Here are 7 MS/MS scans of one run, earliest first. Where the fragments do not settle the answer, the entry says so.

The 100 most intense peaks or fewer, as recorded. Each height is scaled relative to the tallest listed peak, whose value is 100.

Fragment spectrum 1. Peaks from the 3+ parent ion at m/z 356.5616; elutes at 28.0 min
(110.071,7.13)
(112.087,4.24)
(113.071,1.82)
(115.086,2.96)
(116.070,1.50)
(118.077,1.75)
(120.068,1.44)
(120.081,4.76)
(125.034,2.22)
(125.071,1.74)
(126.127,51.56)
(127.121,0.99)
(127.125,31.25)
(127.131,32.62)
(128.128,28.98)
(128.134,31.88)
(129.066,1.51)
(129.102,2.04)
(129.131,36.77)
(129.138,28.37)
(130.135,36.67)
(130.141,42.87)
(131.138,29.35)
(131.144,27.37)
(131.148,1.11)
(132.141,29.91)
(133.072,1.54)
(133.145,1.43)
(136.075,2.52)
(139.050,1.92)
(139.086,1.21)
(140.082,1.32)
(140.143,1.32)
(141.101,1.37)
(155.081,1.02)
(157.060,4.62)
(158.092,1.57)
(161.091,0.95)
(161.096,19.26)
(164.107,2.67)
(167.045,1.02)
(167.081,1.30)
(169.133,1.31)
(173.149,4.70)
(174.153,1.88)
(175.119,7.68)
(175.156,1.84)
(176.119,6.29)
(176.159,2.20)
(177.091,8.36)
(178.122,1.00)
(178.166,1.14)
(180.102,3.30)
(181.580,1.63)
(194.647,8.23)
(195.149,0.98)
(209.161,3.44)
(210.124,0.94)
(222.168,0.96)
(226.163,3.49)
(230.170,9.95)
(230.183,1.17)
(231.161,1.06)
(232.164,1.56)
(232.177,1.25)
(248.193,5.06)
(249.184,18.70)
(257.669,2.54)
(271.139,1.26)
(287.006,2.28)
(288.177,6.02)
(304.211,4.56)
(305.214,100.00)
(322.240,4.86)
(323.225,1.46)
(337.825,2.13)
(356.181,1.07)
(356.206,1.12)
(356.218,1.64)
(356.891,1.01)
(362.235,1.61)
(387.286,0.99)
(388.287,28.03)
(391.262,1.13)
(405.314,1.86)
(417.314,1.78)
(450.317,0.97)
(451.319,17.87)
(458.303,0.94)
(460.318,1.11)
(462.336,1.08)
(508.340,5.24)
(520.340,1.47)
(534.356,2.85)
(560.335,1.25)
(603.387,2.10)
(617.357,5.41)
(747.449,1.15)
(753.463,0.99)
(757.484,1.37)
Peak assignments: none made
Candidate: not identified

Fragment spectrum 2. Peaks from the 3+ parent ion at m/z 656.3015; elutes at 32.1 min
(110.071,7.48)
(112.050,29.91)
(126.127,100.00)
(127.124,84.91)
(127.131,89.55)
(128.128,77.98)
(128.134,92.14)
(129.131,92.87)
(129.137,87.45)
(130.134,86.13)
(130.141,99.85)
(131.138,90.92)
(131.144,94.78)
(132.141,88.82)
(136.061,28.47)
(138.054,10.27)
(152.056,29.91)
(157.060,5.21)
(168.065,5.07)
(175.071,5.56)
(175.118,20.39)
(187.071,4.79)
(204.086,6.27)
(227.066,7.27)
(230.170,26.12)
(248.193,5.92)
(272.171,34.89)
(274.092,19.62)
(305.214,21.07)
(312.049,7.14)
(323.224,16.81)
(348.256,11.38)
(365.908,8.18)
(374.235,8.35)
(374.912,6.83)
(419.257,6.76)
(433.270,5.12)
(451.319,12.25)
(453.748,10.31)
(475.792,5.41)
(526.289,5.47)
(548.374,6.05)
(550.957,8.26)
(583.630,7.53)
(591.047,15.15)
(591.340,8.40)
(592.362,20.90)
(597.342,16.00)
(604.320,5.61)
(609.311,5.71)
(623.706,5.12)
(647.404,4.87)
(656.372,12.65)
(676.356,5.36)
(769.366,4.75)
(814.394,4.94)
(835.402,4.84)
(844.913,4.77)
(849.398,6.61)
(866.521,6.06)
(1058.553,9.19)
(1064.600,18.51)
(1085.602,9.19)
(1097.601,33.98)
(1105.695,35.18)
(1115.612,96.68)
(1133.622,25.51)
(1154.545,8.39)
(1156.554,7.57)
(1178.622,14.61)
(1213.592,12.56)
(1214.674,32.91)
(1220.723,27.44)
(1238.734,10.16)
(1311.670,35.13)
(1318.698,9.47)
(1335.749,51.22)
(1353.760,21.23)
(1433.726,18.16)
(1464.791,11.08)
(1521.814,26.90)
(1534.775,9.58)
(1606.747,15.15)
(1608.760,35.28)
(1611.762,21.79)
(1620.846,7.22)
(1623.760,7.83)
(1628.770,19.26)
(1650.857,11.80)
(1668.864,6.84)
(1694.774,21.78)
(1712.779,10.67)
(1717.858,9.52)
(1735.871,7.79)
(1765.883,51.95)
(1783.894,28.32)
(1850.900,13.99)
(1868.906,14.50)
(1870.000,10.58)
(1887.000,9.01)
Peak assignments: none made
Candidate: no reliable match

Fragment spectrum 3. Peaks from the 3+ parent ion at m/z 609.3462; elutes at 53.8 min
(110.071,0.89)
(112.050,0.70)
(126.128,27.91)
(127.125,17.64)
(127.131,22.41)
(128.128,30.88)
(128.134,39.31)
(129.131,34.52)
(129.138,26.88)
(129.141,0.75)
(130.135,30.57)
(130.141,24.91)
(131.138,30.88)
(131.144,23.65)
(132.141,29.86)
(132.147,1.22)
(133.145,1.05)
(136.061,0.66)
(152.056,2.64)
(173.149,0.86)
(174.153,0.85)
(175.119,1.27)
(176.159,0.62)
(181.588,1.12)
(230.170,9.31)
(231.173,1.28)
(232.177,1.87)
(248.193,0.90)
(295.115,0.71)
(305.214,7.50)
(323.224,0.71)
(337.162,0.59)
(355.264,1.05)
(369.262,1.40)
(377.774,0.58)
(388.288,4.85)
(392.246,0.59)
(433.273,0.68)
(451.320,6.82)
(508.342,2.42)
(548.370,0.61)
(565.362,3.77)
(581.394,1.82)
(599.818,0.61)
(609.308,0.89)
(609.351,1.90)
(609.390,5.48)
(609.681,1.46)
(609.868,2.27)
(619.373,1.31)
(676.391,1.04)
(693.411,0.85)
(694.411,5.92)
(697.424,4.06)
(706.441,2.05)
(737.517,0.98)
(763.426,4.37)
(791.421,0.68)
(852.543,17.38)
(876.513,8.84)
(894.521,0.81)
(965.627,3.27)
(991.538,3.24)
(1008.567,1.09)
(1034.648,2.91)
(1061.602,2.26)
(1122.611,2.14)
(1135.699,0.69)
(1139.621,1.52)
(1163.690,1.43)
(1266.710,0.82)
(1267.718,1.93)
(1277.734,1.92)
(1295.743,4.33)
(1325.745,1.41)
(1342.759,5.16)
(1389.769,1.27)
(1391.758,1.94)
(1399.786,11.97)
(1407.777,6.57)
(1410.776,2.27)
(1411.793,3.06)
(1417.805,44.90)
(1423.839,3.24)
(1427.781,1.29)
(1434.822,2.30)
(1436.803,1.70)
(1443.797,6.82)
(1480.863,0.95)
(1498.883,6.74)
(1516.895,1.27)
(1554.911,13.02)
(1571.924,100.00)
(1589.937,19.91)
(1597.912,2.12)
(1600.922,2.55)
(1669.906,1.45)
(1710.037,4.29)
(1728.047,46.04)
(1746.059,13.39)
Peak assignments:
451.320	y1 +K(+304.21)
565.362	y2 +N
694.411	y3 +E
737.517	b1 +(+304.21)-K(+304.21)
369.262	b1++
852.543	b2 +D
965.627	b3 +I
676.391	y3-H2O
763.426	y4-H3PO4
876.513	y5-H3PO4
991.538	y6-H3PO4
1034.648	b4-H3PO4
1163.690	b5-H3PO4
1277.734	b6-H3PO4
305.214	tag ion
126.128	reporter ion
127.125	reporter ion
127.131	reporter ion
128.128	reporter ion
128.134	reporter ion
129.131	reporter ion
129.138	reporter ion
129.141	reporter ion
130.135	reporter ion
130.141	reporter ion
131.138	reporter ion
131.144	reporter ion
132.141	reporter ion
132.147	reporter ion
133.145	reporter ion
Candidate: (+304.21)-K(+304.21)DIS(+79.97)ENK(+304.21)
ID confidence: 90%
Could also be: n/a
Modified residues: a TMTpro tag on the N-terminus, a TMTpro tag on K1, phosphorylation on S4 and a TMTpro tag on K7 | Protein match: Heat shock cognate 71 kDa protein (Hspa8, P63017) | Location: 251-257

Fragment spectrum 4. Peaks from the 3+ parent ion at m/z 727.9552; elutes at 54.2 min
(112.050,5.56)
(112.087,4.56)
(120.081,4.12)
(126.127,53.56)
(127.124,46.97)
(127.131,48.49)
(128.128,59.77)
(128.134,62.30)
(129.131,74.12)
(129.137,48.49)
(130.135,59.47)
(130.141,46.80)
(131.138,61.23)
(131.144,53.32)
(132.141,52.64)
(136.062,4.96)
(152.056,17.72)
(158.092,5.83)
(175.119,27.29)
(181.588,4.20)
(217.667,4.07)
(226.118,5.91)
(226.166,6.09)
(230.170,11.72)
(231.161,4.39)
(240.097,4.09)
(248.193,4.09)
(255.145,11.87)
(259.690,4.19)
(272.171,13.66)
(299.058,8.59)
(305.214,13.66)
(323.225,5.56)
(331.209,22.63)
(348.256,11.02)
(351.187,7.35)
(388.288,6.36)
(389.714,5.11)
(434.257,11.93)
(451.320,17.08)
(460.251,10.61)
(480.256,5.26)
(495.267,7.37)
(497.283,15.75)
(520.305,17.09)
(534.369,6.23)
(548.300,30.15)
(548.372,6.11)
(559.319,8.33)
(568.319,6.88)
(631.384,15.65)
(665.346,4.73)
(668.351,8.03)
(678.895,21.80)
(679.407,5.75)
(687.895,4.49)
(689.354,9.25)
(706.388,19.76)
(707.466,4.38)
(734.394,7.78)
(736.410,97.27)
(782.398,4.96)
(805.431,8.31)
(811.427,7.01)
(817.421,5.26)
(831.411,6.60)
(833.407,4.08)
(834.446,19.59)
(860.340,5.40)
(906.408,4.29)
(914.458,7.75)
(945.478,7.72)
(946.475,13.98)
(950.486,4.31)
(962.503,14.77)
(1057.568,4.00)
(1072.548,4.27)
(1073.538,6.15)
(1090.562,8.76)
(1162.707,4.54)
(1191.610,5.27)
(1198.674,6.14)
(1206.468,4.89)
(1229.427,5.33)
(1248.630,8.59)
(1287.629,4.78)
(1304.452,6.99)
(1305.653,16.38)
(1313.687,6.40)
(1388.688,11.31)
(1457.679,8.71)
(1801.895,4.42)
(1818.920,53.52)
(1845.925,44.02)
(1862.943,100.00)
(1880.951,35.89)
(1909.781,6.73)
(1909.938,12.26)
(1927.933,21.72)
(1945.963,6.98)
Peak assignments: none made
Candidate: none found

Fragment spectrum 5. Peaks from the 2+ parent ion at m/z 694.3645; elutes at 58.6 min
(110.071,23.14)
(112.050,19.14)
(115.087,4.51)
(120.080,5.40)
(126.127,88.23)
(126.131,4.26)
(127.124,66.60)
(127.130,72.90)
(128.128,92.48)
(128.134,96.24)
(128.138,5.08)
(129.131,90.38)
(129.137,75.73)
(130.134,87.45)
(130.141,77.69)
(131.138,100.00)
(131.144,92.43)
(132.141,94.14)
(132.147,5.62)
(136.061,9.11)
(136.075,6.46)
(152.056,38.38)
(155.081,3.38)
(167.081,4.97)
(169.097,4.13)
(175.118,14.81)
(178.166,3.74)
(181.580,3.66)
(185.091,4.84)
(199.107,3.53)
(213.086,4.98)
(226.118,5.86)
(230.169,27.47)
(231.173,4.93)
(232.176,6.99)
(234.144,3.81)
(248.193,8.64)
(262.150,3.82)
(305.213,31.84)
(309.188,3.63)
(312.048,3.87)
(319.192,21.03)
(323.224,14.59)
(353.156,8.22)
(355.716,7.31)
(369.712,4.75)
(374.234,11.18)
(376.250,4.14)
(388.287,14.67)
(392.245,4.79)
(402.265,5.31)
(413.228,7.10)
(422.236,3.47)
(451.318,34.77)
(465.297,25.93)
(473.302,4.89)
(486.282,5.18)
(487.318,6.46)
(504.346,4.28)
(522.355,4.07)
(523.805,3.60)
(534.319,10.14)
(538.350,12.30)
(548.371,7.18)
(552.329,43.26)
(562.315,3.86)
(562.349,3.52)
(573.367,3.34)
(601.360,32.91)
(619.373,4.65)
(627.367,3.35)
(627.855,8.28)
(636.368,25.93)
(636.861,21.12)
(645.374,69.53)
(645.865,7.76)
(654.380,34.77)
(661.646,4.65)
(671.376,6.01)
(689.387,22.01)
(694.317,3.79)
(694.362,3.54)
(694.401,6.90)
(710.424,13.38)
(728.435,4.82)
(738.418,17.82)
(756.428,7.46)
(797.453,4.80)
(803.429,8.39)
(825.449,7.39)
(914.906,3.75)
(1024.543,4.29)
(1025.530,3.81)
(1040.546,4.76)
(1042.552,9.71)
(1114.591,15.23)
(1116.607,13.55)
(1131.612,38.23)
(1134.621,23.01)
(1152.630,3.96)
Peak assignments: none made
Candidate: no confident match

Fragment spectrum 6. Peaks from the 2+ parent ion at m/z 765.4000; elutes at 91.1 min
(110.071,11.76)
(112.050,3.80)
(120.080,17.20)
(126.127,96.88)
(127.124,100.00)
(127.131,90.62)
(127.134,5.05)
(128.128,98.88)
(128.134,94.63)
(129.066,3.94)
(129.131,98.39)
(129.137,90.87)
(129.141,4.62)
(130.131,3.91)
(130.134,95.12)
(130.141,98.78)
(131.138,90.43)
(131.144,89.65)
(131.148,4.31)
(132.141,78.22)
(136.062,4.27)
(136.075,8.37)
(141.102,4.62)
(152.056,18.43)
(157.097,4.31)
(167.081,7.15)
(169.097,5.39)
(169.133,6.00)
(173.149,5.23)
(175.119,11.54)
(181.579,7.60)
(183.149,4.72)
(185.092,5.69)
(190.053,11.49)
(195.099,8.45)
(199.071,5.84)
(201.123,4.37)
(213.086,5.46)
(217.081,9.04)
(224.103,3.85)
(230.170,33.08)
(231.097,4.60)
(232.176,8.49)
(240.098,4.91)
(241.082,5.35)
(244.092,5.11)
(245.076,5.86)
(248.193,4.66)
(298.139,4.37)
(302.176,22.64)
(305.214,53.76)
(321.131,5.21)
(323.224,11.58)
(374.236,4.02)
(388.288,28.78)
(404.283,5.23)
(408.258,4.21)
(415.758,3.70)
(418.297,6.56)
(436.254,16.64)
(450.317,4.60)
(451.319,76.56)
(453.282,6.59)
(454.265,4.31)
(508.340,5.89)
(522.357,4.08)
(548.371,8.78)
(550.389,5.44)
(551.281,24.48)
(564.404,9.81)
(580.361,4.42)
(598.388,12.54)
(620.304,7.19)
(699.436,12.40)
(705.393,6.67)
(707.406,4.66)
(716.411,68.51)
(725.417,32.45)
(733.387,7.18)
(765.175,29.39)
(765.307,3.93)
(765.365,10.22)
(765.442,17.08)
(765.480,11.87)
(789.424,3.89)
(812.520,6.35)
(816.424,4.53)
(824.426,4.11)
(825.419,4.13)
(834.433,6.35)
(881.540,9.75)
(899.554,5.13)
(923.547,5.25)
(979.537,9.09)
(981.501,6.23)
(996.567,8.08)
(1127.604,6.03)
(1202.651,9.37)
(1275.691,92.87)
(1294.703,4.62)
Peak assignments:
451.319	y1 +K(+304.21)
564.404	y2 +L
436.254	b1 +(+304.21)-M
551.281	b2 +D
881.540	y5-H3PO4
996.567	y6-H3PO4
981.501	b6-H3PO4
408.258	a1
716.411	parent-H3PO4++
136.075	immonium Y
305.214	tag ion
126.127	reporter ion
127.124	reporter ion
127.131	reporter ion
127.134	reporter ion
128.128	reporter ion
128.134	reporter ion
129.131	reporter ion
129.137	reporter ion
129.141	reporter ion
130.131	reporter ion
130.134	reporter ion
130.141	reporter ion
131.138	reporter ion
131.144	reporter ion
131.148	reporter ion
132.141	reporter ion
Candidate: (+304.21)-MDT(+79.97)AYLK(+304.21)
ID confidence: 25%
Could also be: n/a

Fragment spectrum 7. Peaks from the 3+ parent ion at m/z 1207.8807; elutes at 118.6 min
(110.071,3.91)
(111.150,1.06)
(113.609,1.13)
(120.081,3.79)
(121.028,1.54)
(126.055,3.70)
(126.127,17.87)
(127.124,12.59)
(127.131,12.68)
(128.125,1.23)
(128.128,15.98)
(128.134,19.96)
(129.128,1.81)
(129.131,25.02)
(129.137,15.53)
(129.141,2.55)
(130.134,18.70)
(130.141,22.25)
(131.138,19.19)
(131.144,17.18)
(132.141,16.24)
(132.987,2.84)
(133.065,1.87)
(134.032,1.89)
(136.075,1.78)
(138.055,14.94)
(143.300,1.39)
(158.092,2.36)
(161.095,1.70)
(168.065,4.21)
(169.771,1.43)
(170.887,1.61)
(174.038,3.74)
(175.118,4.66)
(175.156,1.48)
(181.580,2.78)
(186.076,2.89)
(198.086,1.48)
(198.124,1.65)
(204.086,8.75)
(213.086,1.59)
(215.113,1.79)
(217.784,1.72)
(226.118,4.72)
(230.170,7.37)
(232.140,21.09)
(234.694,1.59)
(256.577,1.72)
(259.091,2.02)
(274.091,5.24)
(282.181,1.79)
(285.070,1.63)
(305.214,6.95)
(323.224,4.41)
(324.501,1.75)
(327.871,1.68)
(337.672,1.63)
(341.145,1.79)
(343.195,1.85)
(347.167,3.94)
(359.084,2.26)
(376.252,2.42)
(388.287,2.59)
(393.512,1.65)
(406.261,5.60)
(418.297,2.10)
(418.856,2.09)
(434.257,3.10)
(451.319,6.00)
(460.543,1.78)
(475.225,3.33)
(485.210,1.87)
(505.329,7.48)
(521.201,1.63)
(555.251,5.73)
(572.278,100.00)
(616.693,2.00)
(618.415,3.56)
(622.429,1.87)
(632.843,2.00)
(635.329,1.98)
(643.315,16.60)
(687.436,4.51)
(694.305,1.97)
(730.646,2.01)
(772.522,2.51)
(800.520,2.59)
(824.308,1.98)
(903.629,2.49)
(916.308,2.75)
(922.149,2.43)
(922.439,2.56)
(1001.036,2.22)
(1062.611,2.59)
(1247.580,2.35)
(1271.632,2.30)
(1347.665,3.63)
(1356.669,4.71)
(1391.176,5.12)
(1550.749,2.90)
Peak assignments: none made
Candidate: not identified

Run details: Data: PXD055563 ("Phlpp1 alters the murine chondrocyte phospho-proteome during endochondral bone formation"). The biological material was derived from Mus musculus. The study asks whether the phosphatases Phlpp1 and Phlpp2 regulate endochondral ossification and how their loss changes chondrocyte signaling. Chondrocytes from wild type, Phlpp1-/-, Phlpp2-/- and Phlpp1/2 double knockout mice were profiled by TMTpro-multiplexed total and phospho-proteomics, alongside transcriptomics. Sample conditions: material: chondrocytes; extract: phosphopeptide enriched (Fe-NTA); fraction: 02. Proteins were proteolysed with trypsin. Source instrument: Orbitrap Fusion Lumos.